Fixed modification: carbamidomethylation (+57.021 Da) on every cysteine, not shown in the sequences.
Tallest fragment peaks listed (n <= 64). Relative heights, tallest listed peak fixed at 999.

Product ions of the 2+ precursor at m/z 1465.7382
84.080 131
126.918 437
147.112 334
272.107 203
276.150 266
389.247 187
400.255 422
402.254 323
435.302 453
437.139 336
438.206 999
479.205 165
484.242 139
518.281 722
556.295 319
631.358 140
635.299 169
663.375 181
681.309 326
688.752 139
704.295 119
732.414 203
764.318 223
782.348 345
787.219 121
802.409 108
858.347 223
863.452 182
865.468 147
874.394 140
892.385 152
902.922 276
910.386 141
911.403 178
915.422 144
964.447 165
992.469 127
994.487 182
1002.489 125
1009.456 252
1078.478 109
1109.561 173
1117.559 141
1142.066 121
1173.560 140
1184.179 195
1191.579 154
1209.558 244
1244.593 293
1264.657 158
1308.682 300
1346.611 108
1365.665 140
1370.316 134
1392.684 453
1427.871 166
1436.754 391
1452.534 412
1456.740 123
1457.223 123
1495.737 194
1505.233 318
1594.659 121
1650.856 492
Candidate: YLDMGTTQVSLATIESILMMTLELEK, firm, 99%
Molecular formula: C128H216N28O43S3
Precursor mass error: -4.1 ppm
Intensity explained: 34%
Cleavages seen: 14 of 25
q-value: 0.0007
Source protein: LRRC37A/B like protein 1 C-terminal domain-containing protein (LOC100063851, A0A9L0T5T2)
Protein's organism: Equus caballus
Fragment assignments: immonium K-NH3 84.080; y1 147.112; y2 276.150; y3 389.247; y4 518.281; y5 631.358; y6 732.414; b7-H2O 764.318; b7 782.348; y7 863.452; b8-H2O 892.385; b8 910.386; y8 994.487; b9 1009.456; b10-H2O 1078.478; b11-H2O 1191.579; b11 1209.558; y12 1436.754; parent-H2O 2+ 1456.740; parent-NH3 2+ 1457.223; y14 1650.856

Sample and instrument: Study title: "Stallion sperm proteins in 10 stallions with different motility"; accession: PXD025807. Organism of origin: Equus caballus. The sample: material: spermatozoa; method: reversed-phase UHPLC, positive ESI, Q-TOF, auto MS/MS, label-free. The sample was digested using trypsin. The method of fragmentation was CID.